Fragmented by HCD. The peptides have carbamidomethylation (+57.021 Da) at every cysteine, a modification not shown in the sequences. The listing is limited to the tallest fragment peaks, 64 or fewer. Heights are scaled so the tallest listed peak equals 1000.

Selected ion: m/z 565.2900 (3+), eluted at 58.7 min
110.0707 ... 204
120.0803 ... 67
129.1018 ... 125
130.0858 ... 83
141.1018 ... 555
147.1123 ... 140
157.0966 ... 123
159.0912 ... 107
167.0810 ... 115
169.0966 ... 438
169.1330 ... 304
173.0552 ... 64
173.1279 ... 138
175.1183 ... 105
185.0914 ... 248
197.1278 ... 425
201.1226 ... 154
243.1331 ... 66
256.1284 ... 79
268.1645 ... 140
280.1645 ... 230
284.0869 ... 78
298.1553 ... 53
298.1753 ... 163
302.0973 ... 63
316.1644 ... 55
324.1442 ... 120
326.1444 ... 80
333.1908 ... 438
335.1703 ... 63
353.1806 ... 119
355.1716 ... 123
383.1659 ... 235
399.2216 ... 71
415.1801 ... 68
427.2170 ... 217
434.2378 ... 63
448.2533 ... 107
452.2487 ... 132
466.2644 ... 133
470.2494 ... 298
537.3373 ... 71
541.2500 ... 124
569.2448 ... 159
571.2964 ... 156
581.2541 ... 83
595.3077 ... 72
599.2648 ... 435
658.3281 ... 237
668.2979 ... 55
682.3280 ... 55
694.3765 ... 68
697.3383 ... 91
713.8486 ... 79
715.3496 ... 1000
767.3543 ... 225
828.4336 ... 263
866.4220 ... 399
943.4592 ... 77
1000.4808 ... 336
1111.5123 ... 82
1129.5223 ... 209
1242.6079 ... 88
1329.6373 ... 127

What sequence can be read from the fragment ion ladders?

The precursor's neutral mass is 1692.848 Da, given m/z 565.2900 and charge 3+.

y series | from C-terminus | start H2O + H+ (19.018):
y1 147.1123: +128.0945 = K
y2 333.1908: +186.0785 = W
y3 470.2494: +137.0586 = H
y4 571.2964: +101.0470 = T
y5 658.3281: +87.0317 = S
y6 715.3496: +57.0215 = G
y7 828.4336: +113.0840 = L/I
y8 943.4592: +115.0256 = D
y9 1000.4808: +57.0216 = G
y10 1129.5223: +129.0415 = E
y11 1242.6079: +113.0856 = L/I
y12 1329.6373: +87.0294 = S
Last y -> MH+ (whole peptide): 364.22 = residues left unassigned

b-ion ladder, read starting at the N-terminus, from a single proton (1.007):
b2 197.1278: +196.1205 = maybe P + V; order not shown
b3 268.1645: +71.0367 = A
b5 452.2487: +184.0842 = maybe P + S; order not shown
b7 694.3765: +242.1278 = maybe E + L/I, or K + N; order not shown
b9 866.4220: +172.0455 = maybe D + G; order not shown

b 268.1645 plus y 1329.6373 differs from the neutral mass plus two protons by 97.06 = P

Putting the steps together: <gap 196.1205>APSLEGDLGSTHWK. This is not a full sequence. I and L are not distinguished.

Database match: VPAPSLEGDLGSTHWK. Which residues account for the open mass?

Gap 196.1205 -> VP (196.121)
Whole peptide: calculated 1692.847 Da, measured 1692.848.

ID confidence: 98%
Peak assignments: [(110.0707, "imm H"), (129.1018, "y1-H2O"), (130.0858, "y1-NH3"), (141.1018, "int(PA-CO)"), (147.1123, "y1"), (157.0966, "int(PS-CO)"), (159.0912, "imm W"), (167.0810, "int(PS-H2O)"), (169.0966, "int(PA)"), (169.1330, "a2"), (173.0552, "int(GD)"), (173.1279, "int(SL-CO)"), (185.0914, "int(PS)"), (197.1278, "b2"), (201.1226, "int(SL)"), (243.1331, "int(LE)"), (256.1284, "int(APS)"), (268.1645, "b3"), (280.1645, "int(PSL-H2O)"), (284.0869, "int(EGD-H2O)"), (298.1753, "int(PSL)"), (302.0973, "int(EGD)"), (316.1644, "y2-NH3"), (324.1442, "int(HW)"), (326.1444, "int(STH)"), (333.1908, "y2"), (353.1806, "int(PAPS)"), (383.1659, "int(GSTH)"), (415.1801, "int(LEGD)"), (427.2170, "int(PSLE)"), (434.2378, "b5-H2O"), (452.2487, "b5"), (466.2644, "int(PAPSL)"), (470.2494, "y3"), (571.2964, "y4"), (595.3077, "int(PAPSLE)"), (599.2648, "int(PSLEGD)"), (658.3281, "y5"), (694.3765, "b7"), (697.3383, "y6-H2O"), (713.8486, "y13++"), (715.3496, "y6"), (828.4336, "y7"), (866.4220, "b9"), (943.4592, "y8"), (1000.4808, "y9"), (1111.5123, "y10-H2O"), (1129.5223, "y10"), (1242.6079, "y11"), (1329.6373, "y12")]